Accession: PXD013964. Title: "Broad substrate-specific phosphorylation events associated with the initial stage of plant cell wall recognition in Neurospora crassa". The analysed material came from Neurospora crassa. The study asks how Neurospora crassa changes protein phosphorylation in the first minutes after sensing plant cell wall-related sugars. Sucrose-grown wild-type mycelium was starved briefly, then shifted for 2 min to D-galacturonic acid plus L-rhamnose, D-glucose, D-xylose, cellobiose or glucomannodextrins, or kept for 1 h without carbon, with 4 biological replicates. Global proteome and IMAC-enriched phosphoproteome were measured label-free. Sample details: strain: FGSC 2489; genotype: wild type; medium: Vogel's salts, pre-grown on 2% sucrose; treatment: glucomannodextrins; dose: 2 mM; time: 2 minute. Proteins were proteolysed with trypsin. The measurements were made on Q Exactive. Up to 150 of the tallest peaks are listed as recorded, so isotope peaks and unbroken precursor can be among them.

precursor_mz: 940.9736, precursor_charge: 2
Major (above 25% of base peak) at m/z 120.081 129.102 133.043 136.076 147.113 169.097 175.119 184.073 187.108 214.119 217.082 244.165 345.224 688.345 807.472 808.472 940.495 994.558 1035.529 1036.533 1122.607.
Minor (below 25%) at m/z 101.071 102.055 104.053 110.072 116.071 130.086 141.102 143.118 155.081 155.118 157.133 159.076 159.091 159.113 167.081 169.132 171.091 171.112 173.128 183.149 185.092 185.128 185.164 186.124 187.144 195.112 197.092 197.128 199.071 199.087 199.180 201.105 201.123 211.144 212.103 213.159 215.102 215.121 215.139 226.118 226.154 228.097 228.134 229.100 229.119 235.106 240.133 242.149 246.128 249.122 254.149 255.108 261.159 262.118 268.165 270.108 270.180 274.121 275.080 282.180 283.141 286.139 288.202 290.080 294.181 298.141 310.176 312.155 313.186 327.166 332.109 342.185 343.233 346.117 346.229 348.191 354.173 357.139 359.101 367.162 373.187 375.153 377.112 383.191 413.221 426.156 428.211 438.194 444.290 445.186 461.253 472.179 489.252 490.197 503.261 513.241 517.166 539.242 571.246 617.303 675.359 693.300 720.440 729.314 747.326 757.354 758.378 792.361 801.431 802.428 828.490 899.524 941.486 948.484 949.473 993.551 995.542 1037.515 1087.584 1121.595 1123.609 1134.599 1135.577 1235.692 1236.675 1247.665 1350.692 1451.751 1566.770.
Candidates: {"VSASEC[Carbamidomethyl]LVSFLANC[Carbamidomethyl]VPK": "90%"}
Calculated monoisotopic mass: 1879.9172 Da
Error: +8.2 ppm
Bonds covered: 12 of 16
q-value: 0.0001
Protein: Ribosomal RNA-processing protein 12 (NCU01675, Q1K5H7)
Position in protein: 345-361
Organism: Neurospora crassa
Order not fixed by the main ion series: V1-S2, A3-C6
Matched peaks:
mz,ion
147.113,y1
244.165,y2
343.233,y3
503.261,y4
617.303,y5
688.345,y6
801.431,y7
948.484,y8
1035.529,y9
1134.599,y10
1247.665,y11
187.108,b2
747.326,b7
129.102,y1-18
130.086,y1-17
226.154,y2-18
169.097,b2-18
240.133,b3-18
327.166,b4-18
729.314,b7-18
159.113,a2
346.117,int(ANC[Carbamidomethyl])
348.191,int(SFL)
359.101,int(SEC[Carbamidomethyl]-18)
373.187,int(C[Carbamidomethyl]LV)
375.153,int(SASE)
377.112,int(SEC[Carbamidomethyl])
445.186,int(ANC[Carbamidomethyl]V)
490.197,int(SEC[Carbamidomethyl]L)
102.055,imm(E)
120.081,imm(F)
133.043,imm(C(cam))
802.428,y7+i
1036.533,y9+i